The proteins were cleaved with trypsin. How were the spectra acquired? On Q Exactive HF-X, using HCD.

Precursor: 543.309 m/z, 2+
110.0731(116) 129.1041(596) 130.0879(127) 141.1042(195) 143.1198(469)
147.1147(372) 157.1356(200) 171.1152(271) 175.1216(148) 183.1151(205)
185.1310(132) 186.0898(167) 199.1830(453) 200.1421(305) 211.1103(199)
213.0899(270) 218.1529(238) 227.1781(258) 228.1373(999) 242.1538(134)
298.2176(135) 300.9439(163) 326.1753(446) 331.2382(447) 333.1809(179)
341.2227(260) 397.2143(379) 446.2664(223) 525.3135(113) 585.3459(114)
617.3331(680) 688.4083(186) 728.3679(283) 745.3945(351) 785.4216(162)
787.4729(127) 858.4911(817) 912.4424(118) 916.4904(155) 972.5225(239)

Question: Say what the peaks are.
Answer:
228.1373  b2
617.3331  y6
129.1041  y1-H2O
147.1147  y1
745.3945  y7
200.1421  a2
728.3679  y7-NH3
341.2227  b3
972.5225  y9
446.2664  y4
211.1103  b2-NH3
333.1809  y3
130.0879  y1-NH3

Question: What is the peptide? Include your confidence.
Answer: INLQGNIGEK (confidence 99%)

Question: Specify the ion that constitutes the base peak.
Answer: The signal at m/z 228.1373 corresponds to b2, namely the first 2 residues (IN), charge 1+.

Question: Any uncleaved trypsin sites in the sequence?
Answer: None.